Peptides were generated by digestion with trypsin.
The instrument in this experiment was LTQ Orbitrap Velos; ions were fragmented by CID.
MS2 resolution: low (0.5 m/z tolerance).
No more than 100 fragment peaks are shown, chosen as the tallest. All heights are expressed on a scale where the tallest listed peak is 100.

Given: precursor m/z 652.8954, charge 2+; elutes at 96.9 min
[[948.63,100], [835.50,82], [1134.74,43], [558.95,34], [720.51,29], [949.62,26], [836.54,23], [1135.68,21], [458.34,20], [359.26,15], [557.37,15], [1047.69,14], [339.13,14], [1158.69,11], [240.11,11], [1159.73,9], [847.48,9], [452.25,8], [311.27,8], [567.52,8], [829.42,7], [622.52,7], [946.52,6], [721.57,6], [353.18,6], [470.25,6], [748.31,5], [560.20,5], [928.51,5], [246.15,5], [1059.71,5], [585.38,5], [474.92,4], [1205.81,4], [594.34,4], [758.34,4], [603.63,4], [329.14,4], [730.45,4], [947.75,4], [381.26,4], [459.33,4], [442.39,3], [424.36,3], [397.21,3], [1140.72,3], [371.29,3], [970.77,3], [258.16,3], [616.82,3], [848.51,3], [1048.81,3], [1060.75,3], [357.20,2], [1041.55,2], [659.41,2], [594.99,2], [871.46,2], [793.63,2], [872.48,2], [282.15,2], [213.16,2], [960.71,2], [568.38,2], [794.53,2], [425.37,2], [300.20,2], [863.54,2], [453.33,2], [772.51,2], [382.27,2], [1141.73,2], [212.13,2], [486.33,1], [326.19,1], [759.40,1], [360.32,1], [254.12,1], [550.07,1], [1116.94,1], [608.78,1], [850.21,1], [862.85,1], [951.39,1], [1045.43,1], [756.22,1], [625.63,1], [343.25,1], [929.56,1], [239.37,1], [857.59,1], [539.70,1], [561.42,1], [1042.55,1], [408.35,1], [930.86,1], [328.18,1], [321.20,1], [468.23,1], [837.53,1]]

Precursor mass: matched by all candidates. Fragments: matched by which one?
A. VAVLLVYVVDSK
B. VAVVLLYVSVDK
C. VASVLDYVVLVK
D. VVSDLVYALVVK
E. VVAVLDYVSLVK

VASVLDYVVLVK, labeled C. Looking at matched b and y ions, we get 8 for A, 8 for B, 22 for C, 8 for D and 7 for E.

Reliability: near certain
Fragment assignments:
- 246.15: y2
- 359.26: y3
- 458.34: y4
- 557.37: y5
- 720.51: y6
- 835.50: y7
- 948.63: y8
- 474.92: y8++
- 1047.69: y9
- 1134.74: y10
- 1205.81: y11
- 258.16: b3
- 357.20: b4
- 470.25: b5
- 585.38: b6
- 748.31: b7
- 847.48: b8
- 946.52: b9
- 1059.71: b10
- 1158.69: b11
- 558.95: y10-H2O++
- 240.11: b3-H2O
- 339.13: b4-H2O
- 452.25: b5-H2O
- 730.45: b7-H2O
- 829.42: b8-H2O
- 928.51: b9-H2O
- 1041.55: b10-H2O
- 1140.72: b11-H2O
- 329.14: a4
- 442.39: a5
- 360.32: y3 iso1
- 453.33: b5-H2O iso1
- 459.33: y4 iso1
- 721.57: y6 iso1
- 836.54: y7 iso1
- 848.51: b8 iso1
- 929.56: b9-H2O iso1
- 949.62: y8 iso1
- 1042.55: b10-H2O iso1
- 1048.81: y9 iso1
- 1060.75: b10 iso1
- 1135.68: y10 iso1
- 1141.73: b11-H2O iso1
- 1159.73: b11 iso1